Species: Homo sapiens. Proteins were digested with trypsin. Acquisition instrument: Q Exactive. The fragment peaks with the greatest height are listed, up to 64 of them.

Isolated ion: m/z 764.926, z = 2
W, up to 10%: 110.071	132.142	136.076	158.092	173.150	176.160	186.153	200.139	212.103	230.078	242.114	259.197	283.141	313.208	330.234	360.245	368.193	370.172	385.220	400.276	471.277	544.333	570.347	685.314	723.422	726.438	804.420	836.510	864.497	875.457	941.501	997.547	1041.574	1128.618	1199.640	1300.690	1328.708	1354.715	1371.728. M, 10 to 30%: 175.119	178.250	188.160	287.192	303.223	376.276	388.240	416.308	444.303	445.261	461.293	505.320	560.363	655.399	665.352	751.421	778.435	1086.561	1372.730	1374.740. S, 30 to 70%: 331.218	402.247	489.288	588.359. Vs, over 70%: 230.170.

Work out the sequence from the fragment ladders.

Charge 2+ and m/z 764.926 put the neutral mass of the precursor at 1527.837 Da.

Reading the y ions from the C-terminus, with water plus a proton (19.018) as the start:
y1 376.276: +357.258 = K(+229.16)
y2 505.320: +129.044 = E
y3 665.352: +160.032 = C(+57.02)
y4 778.435: +113.083 = L/I
y5 941.501: +163.066 = Y
MH+ exceeds the last y ion by 587.34, corresponding to a gap, not read here

From a start of one proton (1.007), the b ions read from the N-terminal end:
b1 287.192: +286.185 = G with the terminal +229.16
b2 388.240: +101.048 = T
b3 489.288: +101.048 = T
b4 588.359: +99.071 = V
b5 751.421: +163.062 = Y
b6 864.497: +113.076 = L/I
(MH+ - H2O) less the final b ion: 646.34 = a gap, not read here

The assignment is (tmt)-GTTVYLC(cam)EK(tmt), and calculation gives its mass as 1527.837 Da. The steps do not tell L from I, so the letters chosen there are not shown by the ladders.

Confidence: 99%
Fragment assignments: [(136.076, "imm. Y"), (230.170, "intact tag"), (259.197, "a_1"), (287.192, "b_1"), (360.245, "a_2"), (376.276, "y_1"), (388.240, "b_2"), (461.293, "a_3"), (471.277, "b_3-H2O"), (489.288, "b_3"), (505.320, "y_2"), (560.363, "a_4"), (570.347, "b_4-H2O"), (588.359, "b_4"), (665.352, "y_3"), (723.422, "a_5"), (751.421, "b_5"), (778.435, "y_4"), (836.510, "a_6"), (864.497, "b_6"), (941.501, "y_5")]